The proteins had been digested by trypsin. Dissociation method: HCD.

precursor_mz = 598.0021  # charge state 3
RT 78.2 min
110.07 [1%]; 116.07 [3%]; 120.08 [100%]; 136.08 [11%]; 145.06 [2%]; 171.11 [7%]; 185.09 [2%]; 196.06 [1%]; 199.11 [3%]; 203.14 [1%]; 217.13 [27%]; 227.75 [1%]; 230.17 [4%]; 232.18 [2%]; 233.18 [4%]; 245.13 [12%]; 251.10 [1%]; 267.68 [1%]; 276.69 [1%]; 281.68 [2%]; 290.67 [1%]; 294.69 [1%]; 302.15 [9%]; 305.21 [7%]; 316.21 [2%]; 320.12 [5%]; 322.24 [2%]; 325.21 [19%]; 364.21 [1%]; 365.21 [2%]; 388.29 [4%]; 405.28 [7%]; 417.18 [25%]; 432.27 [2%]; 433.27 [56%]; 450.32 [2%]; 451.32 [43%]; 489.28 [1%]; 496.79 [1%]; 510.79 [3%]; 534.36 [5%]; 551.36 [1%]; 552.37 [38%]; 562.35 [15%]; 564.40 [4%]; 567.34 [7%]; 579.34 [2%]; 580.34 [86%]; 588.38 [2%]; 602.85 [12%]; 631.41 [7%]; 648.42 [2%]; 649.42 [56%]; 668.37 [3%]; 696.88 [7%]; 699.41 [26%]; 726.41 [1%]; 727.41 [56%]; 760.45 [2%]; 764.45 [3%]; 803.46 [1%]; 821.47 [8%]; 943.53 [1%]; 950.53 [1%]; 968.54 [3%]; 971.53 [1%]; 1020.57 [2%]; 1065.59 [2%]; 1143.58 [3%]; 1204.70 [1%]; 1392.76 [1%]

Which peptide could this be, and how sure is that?
#1 (+304.21)-QFFPFGDPTK(+304.21) - 0.99

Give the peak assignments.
{"Imm-F": 120.08, "int(PT-CO)": 171.11, "int(PT)": 199.11, "int(FP-CO)": 217.13, "int(FP)": 245.13, "y2-H2O++": 267.68, "y2++": 276.69, "int(PFG)": 302.15, "tag ion": 305.21, "y3-H2O++": 316.21, "int(FGD)": 320.12, "y3++": 325.21, "a1": 405.28, "int(PFGD)": 417.18, "b1": 433.27, "y1": 451.32, "y2-H2O": 534.36, "y2": 552.37, "b2": 580.34, "y3-H2O": 631.41, "y3": 649.42, "a3": 699.41, "b3": 727.41, "y4": 764.45, "y5-H2O": 803.46, "y5": 821.47, "a5": 943.53, "y6-H2O": 950.53, "y6": 968.54, "b5": 971.53, "y7": 1065.59, "b7": 1143.58}

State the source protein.
Neuronal calcium sensor 1 (NCS1, P62166), residues 54 to 63.